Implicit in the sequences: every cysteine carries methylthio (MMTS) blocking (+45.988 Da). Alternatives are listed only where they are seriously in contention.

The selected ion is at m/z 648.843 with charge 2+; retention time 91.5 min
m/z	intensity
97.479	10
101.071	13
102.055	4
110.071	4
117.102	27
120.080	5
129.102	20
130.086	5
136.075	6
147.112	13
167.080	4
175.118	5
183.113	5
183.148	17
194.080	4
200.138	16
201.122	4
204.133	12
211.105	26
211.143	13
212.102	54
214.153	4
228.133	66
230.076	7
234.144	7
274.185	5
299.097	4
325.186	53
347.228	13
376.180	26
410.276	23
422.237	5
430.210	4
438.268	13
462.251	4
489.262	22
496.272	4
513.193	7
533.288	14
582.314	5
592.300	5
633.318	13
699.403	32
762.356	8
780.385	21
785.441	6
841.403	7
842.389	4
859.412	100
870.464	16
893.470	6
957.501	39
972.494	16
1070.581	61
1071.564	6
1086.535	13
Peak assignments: y1 = 147.11 | y2 = 234.14 | y3 = 347.23 | y4 = 462.25 | y5 = 533.29 | y7 = 762.36 | y8 = 859.41 | y8++ = 430.21 | y9 = 972.49 | y10 = 1086.54 | y11++ = 592.30 | b2 = 211.14 | b3 = 325.19 | b4 = 438.27 | y1-H2O = 129.10 | y1-NH3 = 130.09 | y8-H2O = 841.40 | y8-NH3 = 842.39 | a2 = 183.15 | a4 = 410.28 | int PNLP = 422.24 | int PNDAN(+0.98) = 513.19
Top hit: LPNLPNDAN(+0.98)LSK (prob. 0.99)
Formula: C56H93N15O20
Matched intensity: 40%
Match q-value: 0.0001
Protein match: Arrestin-related trafficking adapter 3 (ALY2, P47029)
Protein positions: 434-445
Organism: Saccharomyces cerevisiae
Residues whose order the peaks leave open: N6-D7

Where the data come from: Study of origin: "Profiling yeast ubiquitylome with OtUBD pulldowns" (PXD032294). The biological material was derived from Saccharomyces cerevisiae. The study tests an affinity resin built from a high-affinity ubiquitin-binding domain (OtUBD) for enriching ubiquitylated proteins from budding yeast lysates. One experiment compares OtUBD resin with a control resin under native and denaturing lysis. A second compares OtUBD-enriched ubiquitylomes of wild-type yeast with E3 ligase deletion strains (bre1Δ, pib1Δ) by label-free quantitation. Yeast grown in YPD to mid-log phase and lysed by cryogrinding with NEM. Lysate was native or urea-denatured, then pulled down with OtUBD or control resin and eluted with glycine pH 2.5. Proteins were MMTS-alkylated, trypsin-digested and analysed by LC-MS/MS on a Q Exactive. Recorded for this sample: material: whole cell lysate, affinity pulldown eluate; medium: YPD; time: mid-exponential phase. The digest was prepared with trypsin. Measurements were performed with Q Exactive as the instrument.